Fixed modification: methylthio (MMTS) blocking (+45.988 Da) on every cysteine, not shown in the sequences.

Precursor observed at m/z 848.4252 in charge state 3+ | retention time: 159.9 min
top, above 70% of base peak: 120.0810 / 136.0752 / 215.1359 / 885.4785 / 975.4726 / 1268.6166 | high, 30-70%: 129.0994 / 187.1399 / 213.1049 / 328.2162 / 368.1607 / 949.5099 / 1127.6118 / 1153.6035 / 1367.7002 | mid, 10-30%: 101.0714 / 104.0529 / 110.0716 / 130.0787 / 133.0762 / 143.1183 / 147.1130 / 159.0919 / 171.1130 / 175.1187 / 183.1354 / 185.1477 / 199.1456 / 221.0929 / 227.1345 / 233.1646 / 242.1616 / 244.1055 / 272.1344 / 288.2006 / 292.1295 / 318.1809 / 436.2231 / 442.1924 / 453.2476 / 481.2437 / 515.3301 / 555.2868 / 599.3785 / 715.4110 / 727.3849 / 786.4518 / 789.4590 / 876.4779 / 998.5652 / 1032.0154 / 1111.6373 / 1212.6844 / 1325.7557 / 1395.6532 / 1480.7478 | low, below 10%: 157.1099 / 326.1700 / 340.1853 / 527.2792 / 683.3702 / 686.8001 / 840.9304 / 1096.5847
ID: YGFLLPESQIKPTCEETMLAVK - 90%
PTMs: only the fixed ones
Precursor error: +0.6 ppm
Matched intensity: 28%
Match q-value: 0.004
Protein match: Carboxypeptidase B (CPB1, E1BW20)
Position in protein: 385-406
Measured neutral mass: 2542.254 Da
Order not fixed by the main ion series: Y1-G2, P6-V21
Fragment annotation:
mz,ion
101.0714,imm. Q
104.0529,imm. M
120.0810,imm. F
136.0752,imm. Y
147.1130,y1
221.0929,b2
318.1809,GFL internal
340.1853,LPE internal
368.1607,b3
442.1924,PESQ internal
453.2476,a4
481.2437,b4
683.3702,PESQIK internal
975.4726,y17 2+
1032.0154,y18 2+
Another precursor seems to contribute: TLLVDGFYAAEQVLR/2 at m/z 847.96, with y1 175.1187, y2 288.2006, y4 515.3301, y6 715.4110, y7 786.4518, y8 949.5099, y9 1096.5847, y10 1153.6035, y12 1367.7002

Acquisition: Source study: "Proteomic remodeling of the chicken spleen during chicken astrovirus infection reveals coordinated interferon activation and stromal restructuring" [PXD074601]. The material is from Gallus gallus. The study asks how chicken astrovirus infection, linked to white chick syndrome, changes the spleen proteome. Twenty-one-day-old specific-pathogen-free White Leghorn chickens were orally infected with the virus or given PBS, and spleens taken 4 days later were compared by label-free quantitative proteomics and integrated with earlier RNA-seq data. Proteins were digested with trypsin. Acquired on Q Exactive.